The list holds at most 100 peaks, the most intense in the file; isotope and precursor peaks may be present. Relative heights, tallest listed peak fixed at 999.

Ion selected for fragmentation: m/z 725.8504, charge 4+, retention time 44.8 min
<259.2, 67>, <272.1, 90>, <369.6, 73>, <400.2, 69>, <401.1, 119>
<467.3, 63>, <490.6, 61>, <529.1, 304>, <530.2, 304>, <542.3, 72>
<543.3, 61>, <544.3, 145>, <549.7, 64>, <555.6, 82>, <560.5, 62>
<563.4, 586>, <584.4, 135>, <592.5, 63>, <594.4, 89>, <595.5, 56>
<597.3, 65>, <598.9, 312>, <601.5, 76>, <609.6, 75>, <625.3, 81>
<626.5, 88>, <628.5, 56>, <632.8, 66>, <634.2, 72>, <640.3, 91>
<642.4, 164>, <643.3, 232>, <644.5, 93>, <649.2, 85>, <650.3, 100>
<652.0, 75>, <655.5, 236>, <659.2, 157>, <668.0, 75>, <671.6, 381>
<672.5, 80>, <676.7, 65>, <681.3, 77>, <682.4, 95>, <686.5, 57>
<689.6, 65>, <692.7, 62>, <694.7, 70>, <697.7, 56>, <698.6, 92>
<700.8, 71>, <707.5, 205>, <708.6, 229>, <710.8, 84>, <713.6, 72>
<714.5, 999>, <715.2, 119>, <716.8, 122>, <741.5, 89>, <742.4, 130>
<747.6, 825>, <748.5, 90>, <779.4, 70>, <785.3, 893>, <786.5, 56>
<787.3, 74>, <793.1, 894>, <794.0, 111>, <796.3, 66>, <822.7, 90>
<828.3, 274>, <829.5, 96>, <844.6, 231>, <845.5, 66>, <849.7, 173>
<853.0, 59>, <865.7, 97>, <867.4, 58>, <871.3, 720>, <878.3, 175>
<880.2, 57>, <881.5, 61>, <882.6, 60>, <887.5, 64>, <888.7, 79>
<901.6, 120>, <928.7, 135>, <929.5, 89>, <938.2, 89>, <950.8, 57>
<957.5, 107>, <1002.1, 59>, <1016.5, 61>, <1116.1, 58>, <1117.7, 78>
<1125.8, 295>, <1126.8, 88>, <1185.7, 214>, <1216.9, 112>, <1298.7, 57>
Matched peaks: 601.5 (y5), 844.6 (y8 +GSV), 957.5 (y9 +L), 1125.8 (y11 +PA), 563.4 (y11++), 598.9 (y12++ +A), 655.5 (y13++ +L), 793.1 (y15++ +DC(cam)), 849.7 (y16++ +I), 878.3 (y17++ +G), 928.7 (y18++ +T), 671.6 (y19+++ +R(cit)), 796.3 (b13++), 853.0 (b14++ +L), 682.4 (y6-H2O), 272.1 (b2-H2O), 401.1 (b3-NH3), 643.3 (b5-NH3), 529.1 (y15+++ or b4-H2O), 871.3 (y24+++ or b7-NH3), 644.5 (b5-NH3 iso1), 845.5 (y8 iso1), 1126.8 (y11 iso1)
Proposed peptide: EC(cam)QELVER(cit)TGIDC(cam)LAPALGSVHGPYK
Assignment confidence: toss-up
Other contenders: EC(cam)Q(deam)ELVERTGIDC(cam)LAPALGSVHGPYK, long shot

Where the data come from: Source species: Bacillus subtilis subsp. subtilis str. 168. Peptides were generated by digestion with trypsin. Frag. method: CID. Fragment masses are of low resolution, good to about 0.5 m/z.